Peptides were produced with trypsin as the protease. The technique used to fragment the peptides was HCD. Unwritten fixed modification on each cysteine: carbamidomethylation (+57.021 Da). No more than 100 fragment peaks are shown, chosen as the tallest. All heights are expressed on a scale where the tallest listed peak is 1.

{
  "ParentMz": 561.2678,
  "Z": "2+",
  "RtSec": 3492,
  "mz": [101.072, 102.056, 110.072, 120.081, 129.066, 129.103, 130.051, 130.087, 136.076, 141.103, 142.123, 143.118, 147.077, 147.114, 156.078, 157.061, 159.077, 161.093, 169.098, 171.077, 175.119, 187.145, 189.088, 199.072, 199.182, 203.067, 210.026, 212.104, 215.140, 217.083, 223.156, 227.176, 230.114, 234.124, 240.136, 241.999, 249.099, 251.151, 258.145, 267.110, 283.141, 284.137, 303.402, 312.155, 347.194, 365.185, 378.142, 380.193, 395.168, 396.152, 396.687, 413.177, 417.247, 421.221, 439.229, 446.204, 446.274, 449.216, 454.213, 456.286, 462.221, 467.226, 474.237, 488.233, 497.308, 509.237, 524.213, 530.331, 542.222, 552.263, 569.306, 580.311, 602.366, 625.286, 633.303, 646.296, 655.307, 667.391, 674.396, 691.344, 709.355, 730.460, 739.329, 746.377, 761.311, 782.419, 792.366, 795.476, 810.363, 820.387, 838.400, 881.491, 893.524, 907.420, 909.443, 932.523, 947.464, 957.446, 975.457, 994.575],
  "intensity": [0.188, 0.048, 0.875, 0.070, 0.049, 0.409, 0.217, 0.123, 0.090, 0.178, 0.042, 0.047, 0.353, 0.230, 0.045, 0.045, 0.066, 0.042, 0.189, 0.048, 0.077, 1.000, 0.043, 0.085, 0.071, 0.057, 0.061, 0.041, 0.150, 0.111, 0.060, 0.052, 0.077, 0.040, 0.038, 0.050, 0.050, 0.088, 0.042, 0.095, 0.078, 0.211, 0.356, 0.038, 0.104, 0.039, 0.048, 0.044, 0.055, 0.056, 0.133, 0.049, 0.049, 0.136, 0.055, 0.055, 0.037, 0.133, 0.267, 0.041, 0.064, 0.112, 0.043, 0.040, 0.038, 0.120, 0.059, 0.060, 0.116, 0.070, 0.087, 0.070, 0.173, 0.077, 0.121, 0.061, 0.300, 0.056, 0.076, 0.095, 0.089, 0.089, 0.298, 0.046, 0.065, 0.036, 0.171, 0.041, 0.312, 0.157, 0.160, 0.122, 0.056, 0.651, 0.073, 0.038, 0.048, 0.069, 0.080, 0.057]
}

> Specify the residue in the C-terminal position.
Glutamine, Q.

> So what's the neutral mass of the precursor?
A neutral mass of 1120.521 Da follows from (m/z − 1.00728) × 2.

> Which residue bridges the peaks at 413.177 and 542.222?
The gap amounts to 129.045; the matching residue is glutamate (E) at residue mass 129.043.

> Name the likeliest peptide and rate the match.
1. ESLHLEEHQ	0.99

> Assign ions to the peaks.
147.077 y1, 284.137 y2, 413.177 y3, 542.222 y4, 655.307 y5, 792.366 y6, 396.687 y6²⁺, 217.083 b2, 467.226 b4, 580.311 b5, 709.355 b6, 838.400 b7, 975.457 b8, 488.233 b8²⁺, 129.066 y1-H2O, 130.051 y1-NH3, 267.110 y2-NH3, 395.168 y3-H2O, 396.152 y3-NH3, 524.213 y4-H2O, 199.072 b2-H2O, 312.155 b3-H2O, 449.216 b4-H2O, 691.344 b6-H2O, 820.387 b7-H2O, 957.446 b8-H2O, 102.056 a1, 189.088 a2, 439.229 a4, 947.464 a8, 552.263 prec-H2O²⁺, 380.193 internal HLE, 509.237 internal HLEE, 101.072 Q immonium, 110.072 H immonium
Looks chimeric with: TIPANYDAEK, charge 2, m/z 561.28; its peaks: 147.114 y1, 215.140 b2, 347.194 y3, 462.221 y4, 625.286 y5, 739.329 y6, 810.363 y7, 907.420 y8